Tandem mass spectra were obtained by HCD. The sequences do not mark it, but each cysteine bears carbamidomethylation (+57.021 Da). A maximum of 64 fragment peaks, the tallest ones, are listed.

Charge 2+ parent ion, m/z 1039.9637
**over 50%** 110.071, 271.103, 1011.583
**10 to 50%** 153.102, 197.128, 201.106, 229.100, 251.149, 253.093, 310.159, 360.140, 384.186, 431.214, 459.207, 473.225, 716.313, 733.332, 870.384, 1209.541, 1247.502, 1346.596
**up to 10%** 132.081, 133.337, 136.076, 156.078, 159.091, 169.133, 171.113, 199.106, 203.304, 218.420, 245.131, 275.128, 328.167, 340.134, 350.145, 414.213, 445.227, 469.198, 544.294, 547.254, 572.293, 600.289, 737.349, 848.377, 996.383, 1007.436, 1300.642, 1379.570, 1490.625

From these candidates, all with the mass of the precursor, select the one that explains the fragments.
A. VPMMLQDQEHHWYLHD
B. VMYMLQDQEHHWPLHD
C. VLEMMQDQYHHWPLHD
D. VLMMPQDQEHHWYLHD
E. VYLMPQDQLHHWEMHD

A, namely VPMMLQDQEHHWYLHD.

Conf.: 0.99
What each peak is: y2 +HD (271.103) | y3 +L (384.186) | y4 +Y (547.254) | y5 +W (733.332) | y6 +H (870.384) | y7 +H (1007.436) | y10 +DQE (1379.570) | b2 +VP (197.128) | b3 +M (328.167) | b4 +M (459.207) | b5 +L (572.293) | b10 (1209.541) | b11 +H (1346.596) | b13++ +WY (848.377) | y2-H2O (253.093) | y9-NH3 (1247.502) | y11-NH3 (1490.625) | b3-H2O (310.159) | a2 (169.133) | a4 (431.214) | a5 (544.294) | int(PM-CO) (201.106) | int(PM) (229.100) | int(ML) (245.131) | int(LH) (251.149) | int(PMM) (360.140) | int(YLH) (414.213) | int(PMML) (473.225) | int(HWYL) (600.289) | int(PMMLQD) (716.313) | imm(H) (110.071) | imm(Y) (136.076) | imm(W) (159.091)